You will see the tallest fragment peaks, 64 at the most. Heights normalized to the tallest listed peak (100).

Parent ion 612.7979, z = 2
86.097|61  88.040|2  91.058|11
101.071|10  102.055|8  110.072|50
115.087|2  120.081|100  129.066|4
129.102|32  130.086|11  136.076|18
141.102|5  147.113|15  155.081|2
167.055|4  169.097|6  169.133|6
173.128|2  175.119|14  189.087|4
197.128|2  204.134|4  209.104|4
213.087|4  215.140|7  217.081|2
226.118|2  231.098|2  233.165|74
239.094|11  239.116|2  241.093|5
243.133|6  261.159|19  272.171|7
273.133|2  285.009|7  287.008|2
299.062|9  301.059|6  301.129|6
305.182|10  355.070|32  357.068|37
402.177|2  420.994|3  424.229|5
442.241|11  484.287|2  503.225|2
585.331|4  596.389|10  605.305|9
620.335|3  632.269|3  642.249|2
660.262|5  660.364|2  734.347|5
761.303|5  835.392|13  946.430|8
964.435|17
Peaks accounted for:
y1 147.11
y2 204.13
y3 305.18
y4 442.24
y5 605.31
y6 734.35
y7 835.39
y8 964.44
b2 261.16
y1-H2O 129.10
y1-NH3 130.09
y4-H2O 424.23
y8-H2O 946.43
a2 233.17
internal-ET-H2O 213.09
internal-LE-CO 215.14
internal-ET 231.10
internal-HT 239.12
internal-LE 243.13
internal-YH-CO 273.13
internal-YH 301.13
internal-YHT 402.18
L/I immonium 86.10
E immonium 102.06
H immonium 110.07
F immonium 120.08
Y immonium 136.08
Plausible peptides:
1. FLETEYHTGK [0.99]
Mods: none
Bonds covered: 8 of 9
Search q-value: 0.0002
Measured neutral mass: 1223.581 Da
Residues whose order the peaks leave open: F1-L2

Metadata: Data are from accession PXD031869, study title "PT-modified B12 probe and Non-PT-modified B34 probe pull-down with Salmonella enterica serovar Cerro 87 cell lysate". The sample material stems from Salmonella enterica subsp. enterica serovar Cerro. Pull-down of proteins from Salmonella enterica serovar Cerro 87 lysate using biotinylated DNA probes with or without phosphorothioate (PT) modification. The design compares proteins bound to the PT-modified probe (B12) with those bound to the non-PT probe (B34), which has the same sequence. Streptavidin bead pull-down with biotinylated DNA probes, SDS-PAGE, in-gel trypsin digestion, Strata X desalting, nano-LC C18 (44 min gradient), Q Exactive HCD MS/MS, Mascot search. Sample details: strain: Cerro 87; material: cell lysate pull-down; medium: LB; treatment: PT-modified DNA probe B12 pull-down. Digested with trypsin. The spectra were recorded on Q Exactive.